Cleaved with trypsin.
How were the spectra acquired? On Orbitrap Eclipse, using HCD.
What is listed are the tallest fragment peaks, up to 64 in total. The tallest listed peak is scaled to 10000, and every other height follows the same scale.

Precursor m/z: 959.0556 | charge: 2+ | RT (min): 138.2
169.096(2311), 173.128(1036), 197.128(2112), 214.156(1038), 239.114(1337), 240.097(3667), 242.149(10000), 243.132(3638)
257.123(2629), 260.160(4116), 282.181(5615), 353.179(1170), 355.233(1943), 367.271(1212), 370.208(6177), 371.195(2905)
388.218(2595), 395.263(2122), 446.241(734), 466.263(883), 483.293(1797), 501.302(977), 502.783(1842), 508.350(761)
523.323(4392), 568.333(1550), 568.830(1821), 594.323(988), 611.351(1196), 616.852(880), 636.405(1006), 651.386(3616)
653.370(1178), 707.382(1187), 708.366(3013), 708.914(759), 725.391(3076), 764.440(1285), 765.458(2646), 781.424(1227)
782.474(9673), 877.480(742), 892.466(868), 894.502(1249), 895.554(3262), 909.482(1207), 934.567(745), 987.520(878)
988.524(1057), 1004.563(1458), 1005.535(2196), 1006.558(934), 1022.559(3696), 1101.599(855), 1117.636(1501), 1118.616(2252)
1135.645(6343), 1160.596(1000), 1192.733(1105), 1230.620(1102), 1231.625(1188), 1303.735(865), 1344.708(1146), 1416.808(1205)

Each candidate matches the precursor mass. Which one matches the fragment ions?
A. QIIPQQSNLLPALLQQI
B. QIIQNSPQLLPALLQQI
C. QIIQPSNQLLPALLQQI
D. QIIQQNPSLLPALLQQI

The answer is QIIQQNPSLLPALLQQI, option D. Matched fragment ions of the b and y series: 12 for A, 14 for B, 14 for C and 16 for D.

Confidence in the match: 0.99
Ions assigned: internal-PA 169.096; a2+ 214.156; b2+ 242.149; y2-NH3+ 243.132; internal-QQ 257.123; y2+ 260.160; internal-LPA 282.181; b3+ 355.233; y3-H2O+ 370.208; y3-NH3+ 371.195; y3+ 388.218; internal-LLPA 395.263; b4-NH3+ 466.263; b4+ 483.293; y4+ 501.302; internal-PALLQ 523.323; b5-NH3+ 594.323; b5+ 611.351; internal-PALLQQ 651.386; b6-H2O+ 707.382; b6-NH3+ 708.366; b6+ 725.391; y7+ 782.474; y8+ 895.554; b8+ 909.482; b9-NH3+ 1005.535; b9+ 1022.559; b10-H2O+ 1117.636; b10-NH3+ 1118.616; b10+ 1135.645; y11+ 1192.733; b12+ 1303.735; b13+ 1416.808